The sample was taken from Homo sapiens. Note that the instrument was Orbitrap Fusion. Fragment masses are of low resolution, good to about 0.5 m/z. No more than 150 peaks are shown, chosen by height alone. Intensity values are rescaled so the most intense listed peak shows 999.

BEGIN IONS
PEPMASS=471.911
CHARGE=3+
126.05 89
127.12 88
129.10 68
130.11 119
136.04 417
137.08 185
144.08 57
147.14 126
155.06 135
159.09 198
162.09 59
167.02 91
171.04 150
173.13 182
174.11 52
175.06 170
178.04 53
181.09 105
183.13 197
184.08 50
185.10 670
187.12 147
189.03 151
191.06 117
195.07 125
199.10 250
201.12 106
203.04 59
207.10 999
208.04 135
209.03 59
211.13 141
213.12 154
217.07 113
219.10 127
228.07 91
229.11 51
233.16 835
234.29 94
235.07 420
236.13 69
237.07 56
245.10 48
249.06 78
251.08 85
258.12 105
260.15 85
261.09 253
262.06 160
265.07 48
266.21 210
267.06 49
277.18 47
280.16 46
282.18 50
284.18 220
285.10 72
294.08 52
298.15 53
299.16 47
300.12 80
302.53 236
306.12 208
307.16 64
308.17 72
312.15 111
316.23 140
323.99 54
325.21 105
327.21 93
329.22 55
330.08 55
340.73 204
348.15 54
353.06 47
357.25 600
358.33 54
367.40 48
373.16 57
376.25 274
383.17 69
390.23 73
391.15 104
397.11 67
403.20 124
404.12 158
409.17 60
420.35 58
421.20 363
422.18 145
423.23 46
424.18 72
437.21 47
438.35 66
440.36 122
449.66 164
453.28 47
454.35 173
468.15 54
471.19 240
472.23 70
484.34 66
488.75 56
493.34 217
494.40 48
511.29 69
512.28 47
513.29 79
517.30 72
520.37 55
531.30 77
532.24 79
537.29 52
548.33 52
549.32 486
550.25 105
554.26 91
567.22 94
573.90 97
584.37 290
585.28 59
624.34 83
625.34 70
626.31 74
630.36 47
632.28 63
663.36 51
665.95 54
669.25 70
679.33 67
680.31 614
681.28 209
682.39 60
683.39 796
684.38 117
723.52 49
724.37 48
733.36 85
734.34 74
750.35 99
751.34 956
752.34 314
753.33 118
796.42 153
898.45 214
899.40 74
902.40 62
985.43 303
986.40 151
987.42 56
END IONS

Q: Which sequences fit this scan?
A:
#1 ESLVSFAMQHVR[Label:13C(6)15N(4)] [99%]

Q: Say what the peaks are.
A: y1 = 185.10; a2 = 189.03; y3++ = 211.13; b2 = 217.07; y2 = 284.18; b3-H2O = 312.15; y6++ = 376.25; y3-H2O = 403.20; y3 = 421.20; y3 M+1 = 422.18; y7++ = 449.66; y8++ = 493.34; y4-H2O = 531.30; y4 = 549.32; y4 M+1 = 550.25; y5 = 680.31; y5 M+1 = 681.28; y6 = 751.34; y6 M+1 = 752.34; y7 = 898.45; y7 M+1 = 899.40; y8 = 985.43; y8 M+1 = 986.40

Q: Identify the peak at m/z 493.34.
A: m/z 493.34 is assigned as y8++, that is, the last 8 residues (SFAMQHVR), charge 2+.

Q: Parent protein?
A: DnaJ homolog subfamily C member 10 (DNAJC10, Q8IXB1), residues 223 to 234.

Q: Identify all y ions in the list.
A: y1, y2, y3, y4, y5, y6, y7 and y8.

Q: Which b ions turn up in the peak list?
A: b2.